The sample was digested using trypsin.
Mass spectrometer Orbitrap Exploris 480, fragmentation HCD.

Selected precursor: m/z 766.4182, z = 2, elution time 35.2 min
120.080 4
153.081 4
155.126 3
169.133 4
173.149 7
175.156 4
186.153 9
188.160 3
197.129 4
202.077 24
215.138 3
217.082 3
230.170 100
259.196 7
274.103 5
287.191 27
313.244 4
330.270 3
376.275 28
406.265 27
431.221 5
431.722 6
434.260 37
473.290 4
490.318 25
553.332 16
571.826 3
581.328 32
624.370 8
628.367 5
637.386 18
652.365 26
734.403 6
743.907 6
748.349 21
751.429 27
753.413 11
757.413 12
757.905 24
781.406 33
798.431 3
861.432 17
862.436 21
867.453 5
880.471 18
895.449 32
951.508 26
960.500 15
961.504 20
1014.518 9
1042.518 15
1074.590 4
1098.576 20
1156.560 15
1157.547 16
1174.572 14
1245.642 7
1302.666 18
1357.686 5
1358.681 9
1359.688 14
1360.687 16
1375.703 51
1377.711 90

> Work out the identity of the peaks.
120.080: imm(F)
230.170: cleaved tag
259.196: a1
287.191: b1
376.275: y1
406.265: a2
434.260: b2
473.290: y2-NH3
490.318: y2
553.332: a3
581.328: b3
624.370: a4
637.386: y3
652.365: b4
734.403: y4-NH3
751.429: y4
753.413: a5
757.413: precursor-H2O^2+
757.905: precursor-NH3^2+
781.406: b5
867.453: a6
880.471: y5
895.449: b6
951.508: y6
1014.518: a7
1042.518: b7
1098.576: y7
1156.560: b8
1245.642: y8

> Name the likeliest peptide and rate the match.
(+229.16)-GFFAENFNK(+229.16) (0.99)

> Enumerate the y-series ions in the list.
y1, y2, y3, y4, y5, y6, y7 and y8.